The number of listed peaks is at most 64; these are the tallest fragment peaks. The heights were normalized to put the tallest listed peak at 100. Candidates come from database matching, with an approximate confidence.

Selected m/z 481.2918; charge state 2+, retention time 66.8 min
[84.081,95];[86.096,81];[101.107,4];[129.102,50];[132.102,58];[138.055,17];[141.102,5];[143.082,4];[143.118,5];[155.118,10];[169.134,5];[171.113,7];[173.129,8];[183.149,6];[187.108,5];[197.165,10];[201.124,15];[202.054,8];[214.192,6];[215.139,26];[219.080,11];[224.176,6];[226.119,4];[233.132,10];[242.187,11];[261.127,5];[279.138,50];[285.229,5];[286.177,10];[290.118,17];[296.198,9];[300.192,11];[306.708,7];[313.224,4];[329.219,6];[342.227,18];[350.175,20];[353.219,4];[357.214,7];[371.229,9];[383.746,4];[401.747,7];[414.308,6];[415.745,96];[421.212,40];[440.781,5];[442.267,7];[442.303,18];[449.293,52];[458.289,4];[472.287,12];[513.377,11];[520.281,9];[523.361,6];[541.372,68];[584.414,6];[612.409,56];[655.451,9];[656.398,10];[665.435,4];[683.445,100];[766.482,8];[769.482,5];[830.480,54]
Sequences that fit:
* KLSLVAAM(+15.99)L (99%)
Modifications: oxidation on M8; Calculated monoisotopic mass: 960.5678 Da; Mass error: +1.3 ppm; Backbone bonds with an ion: 7 of 8; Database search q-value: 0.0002; Protein's organism: Homo sapiens; Measured neutral mass: 960.569 Da; Order not shown by the fragments: K1-L2
Identified fragments:
imm K-NH3	84.081
imm L/I	86.096
a1	101.107
y1	132.102
AA internal	143.082
VA-CO internal	143.118
VA internal	171.113
LS-CO internal	173.129
LS internal	201.124
a2	214.192
y2-CH4SO	215.139
AM(+15.99) internal	219.080
b2-H2O	224.176
b2	242.187
y2-H2O	261.127
y2	279.138
y3-CH4SO	286.177
AAM(+15.99) internal	290.118
SLV internal	300.192
b6^2+	306.708
b3	329.219
b7^2+	342.227
y3	350.175
y4-CH4SO	357.214
SLVA internal	371.229
a4	414.308
b8^2+	415.745
y4	421.212
b4	442.303
precursor-CH4SO^2+	449.293
precursor-H2O^2+	472.287
a5	513.377
y5	520.281
b5-H2O	523.361
b5	541.372
a6	584.414
b6	612.409
a7	655.451
y7-CH4SO	656.398
b7-H2O	665.435
b7	683.445
b8-CH4SO	766.482
y8-CH4SO	769.482
b8	830.480

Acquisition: Sample: Homo sapiens. Sample details: run type: fraction series; strain: SK-N-MC expressing HLA-A*02:01; material: cells; health: Ewing sarcoma; treatment: interferon gamma; dose: 100 IU/mL; time: 24 h; extract: HLA class I peptides (bb7.2 immunoprecipitation); fraction: 3. The workflow contained no protease digestion step. Run on Orbitrap Fusion, fragmented with HCD.